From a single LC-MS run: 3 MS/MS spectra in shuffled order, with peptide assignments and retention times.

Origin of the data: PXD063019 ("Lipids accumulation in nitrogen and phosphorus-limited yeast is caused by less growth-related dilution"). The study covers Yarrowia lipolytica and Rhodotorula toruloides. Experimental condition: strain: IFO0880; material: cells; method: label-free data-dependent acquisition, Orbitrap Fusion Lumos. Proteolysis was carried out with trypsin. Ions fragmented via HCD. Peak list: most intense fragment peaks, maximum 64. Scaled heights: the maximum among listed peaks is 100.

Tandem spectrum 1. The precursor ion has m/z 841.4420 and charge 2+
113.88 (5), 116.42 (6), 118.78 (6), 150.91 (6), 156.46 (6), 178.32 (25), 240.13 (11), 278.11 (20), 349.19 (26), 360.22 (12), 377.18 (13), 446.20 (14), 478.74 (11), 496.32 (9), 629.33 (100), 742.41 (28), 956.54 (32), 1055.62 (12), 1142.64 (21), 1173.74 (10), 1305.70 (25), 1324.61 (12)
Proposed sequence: YGGVYSVTLIPGDGVGK
Confidence: 0.99
Next best: none found
Annotation: 278.11 -> b_3, 349.19 -> a_4, 360.22 -> y_4, 377.18 -> b_4, 629.33 -> y_7, 742.41 -> y_8, 956.54 -> y_10, 1055.62 -> y_11, 1142.64 -> y_12, 1305.70 -> y_13
RT (min): 70.4

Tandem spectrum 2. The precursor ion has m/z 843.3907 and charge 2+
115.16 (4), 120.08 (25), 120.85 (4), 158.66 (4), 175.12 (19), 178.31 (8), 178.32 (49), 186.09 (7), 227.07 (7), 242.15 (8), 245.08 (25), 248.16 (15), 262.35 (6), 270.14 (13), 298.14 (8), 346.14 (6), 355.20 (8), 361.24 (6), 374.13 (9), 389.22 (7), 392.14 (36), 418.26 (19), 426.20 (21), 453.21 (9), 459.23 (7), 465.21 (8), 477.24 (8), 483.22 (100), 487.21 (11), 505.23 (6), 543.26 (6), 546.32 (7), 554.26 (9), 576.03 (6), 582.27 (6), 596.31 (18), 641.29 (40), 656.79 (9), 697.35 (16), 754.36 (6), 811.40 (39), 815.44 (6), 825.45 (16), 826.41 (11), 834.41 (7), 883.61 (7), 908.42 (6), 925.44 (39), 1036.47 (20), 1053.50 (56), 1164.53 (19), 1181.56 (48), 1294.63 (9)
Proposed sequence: EDFLQQNGISTYDR
Confidence: 0.99
Next best: none found
Annotation: 120.08 -> imm F, 175.12 -> y_1, 227.07 -> b_2-H2O, 245.08 -> b_2, 374.13 -> b_3-H2O, 389.22 -> int. FLQ, 392.14 -> b_3, 453.21 -> y_3, 477.24 -> a_4, 487.21 -> b_4-H2O, 505.23 -> b_4, 554.26 -> y_4, 582.27 -> y_10-H2O++, 641.29 -> y_5, 754.36 -> y_6, 811.40 -> y_7, 908.42 -> y_8-NH3, 925.44 -> y_8, 1036.47 -> y_9-NH3, 1053.50 -> y_9, 1164.53 -> y_10-NH3, 1181.56 -> y_10, 1294.63 -> y_11
RT (min): 50.6

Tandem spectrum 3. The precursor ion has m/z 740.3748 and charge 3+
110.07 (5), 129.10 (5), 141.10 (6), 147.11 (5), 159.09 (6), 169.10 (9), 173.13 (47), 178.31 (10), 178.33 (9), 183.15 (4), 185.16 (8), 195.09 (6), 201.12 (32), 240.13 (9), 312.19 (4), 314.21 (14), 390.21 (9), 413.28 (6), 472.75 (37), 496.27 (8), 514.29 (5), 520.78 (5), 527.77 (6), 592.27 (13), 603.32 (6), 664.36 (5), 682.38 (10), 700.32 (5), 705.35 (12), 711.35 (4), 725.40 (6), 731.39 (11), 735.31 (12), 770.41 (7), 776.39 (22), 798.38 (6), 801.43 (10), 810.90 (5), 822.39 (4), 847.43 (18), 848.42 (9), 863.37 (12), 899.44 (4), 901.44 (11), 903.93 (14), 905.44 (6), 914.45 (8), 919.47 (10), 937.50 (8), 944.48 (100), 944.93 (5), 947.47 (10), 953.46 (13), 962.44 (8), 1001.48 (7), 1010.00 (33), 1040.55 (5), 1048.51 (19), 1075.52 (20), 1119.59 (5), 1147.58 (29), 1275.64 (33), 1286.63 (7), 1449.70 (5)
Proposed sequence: TVLVYGHYDVQPAALSDGWK
Confidence: 0.99
Next best: none found
Annotation: 110.07 -> imm H, 129.10 -> y_1-H2O, 141.10 -> int. PA-CO, 147.11 -> y_1, 159.09 -> imm W, 169.10 -> int. PA, 173.13 -> a_2, 195.09 -> int. GH, 201.12 -> b_2, 240.13 -> int. PAA, 314.21 -> b_3, 390.21 -> y_3, 413.28 -> b_4, 472.75 -> y_9++, 527.77 -> y_10-H2O++, 592.27 -> y_5, 705.35 -> y_6, 770.41 -> b_7, 776.39 -> y_7, 822.39 -> y_15++, 847.43 -> y_8, 903.93 -> y_16++, 944.48 -> y_9, 953.46 -> y_17++, 1001.48 -> y_18-NH3++, 1010.00 -> y_18++, 1048.51 -> b_9, 1119.59 -> a_10, 1147.58 -> b_10, 1275.64 -> b_11, 1286.63 -> y_12, 1449.70 -> y_13
RT (min): 68.9